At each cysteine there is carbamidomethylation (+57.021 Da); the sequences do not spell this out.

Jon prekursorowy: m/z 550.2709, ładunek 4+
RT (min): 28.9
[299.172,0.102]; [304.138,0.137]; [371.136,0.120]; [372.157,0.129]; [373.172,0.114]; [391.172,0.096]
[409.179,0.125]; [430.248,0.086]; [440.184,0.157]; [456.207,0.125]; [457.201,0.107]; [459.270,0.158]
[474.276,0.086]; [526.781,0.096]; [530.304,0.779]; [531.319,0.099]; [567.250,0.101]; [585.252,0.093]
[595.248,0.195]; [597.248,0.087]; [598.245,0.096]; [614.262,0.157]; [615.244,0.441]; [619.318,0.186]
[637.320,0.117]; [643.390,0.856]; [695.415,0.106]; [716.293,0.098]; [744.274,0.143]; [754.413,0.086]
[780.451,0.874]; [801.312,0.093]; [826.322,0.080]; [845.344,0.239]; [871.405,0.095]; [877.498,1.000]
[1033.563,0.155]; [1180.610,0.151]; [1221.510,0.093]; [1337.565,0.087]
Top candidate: QMEKDETVGESSPHIANIGR - 90%
Mods: none | Monoisotopic mass: 2197.0433 Da | Precursor error: +5.1 ppm | Explained intensity: 67% | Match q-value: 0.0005 | Neutral mass: 2197.054 Da | Order taken from the database: Q1-V8, E10-S12, N17-R20
Fragment matches:
459.270,y4
530.304,y5 +A
643.390,y6 +I
780.451,y7 +H
877.498,y8 +P
1180.610,y11 +ESS
619.318,y12^2 +G
1033.563,y10-H2O
371.136,b3-H2O
614.262,b5-H2O
615.244,b5-NH3
372.157,b6-H2O^2
845.344,b7-NH3
299.172,internal IAN
373.172,internal EKD

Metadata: Digest: trypsin. Instrument for these spectra: timsTOF Pro.